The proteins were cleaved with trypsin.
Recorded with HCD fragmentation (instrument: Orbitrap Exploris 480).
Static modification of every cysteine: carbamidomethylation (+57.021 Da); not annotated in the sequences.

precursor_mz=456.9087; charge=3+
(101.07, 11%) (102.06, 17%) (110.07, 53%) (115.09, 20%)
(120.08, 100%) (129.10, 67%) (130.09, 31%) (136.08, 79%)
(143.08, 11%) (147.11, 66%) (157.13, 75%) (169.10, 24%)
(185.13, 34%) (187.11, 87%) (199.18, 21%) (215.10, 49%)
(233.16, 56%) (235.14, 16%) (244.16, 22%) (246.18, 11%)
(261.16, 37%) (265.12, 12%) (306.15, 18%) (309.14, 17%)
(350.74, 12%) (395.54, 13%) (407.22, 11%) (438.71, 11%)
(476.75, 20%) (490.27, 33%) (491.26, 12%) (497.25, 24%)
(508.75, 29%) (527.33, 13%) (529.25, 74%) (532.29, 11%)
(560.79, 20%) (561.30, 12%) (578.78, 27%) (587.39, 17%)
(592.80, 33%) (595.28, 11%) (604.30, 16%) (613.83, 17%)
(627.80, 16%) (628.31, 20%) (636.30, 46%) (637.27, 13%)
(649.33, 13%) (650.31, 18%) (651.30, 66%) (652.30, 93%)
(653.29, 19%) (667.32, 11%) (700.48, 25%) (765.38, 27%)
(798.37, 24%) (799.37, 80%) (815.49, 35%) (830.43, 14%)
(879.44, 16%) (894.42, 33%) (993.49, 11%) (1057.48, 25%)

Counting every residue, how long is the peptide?
Residues: 12.

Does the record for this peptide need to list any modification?
Yes. Modification list: oxidation on M10.

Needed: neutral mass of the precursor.
1367.704 Da, calculated as (m/z − 1.00728) × 3.

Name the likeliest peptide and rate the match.
LAPAHFNQPM(+15.99)VK
Match confidence: firm, 99%

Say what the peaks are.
[(120.08, "Imm-F"), (157.13, "a(2)"), (129.10, "y(1)-H2O"), (147.11, "y(1)"), (110.07, "Imm-H"), (185.13, "b(2)"), (592.80, "y(10)(2+)"), (130.09, "y(1)-NH3"), (508.75, "y(8)(2+)"), (628.31, "y(11)(2+)"), (476.75, "y(8)-CH4SO(2+)"), (306.15, "int(PAH)"), (879.44, "b(8)"), (395.54, "y(10)(3+)"), (101.07, "Imm-Q"), (246.18, "y(2)")]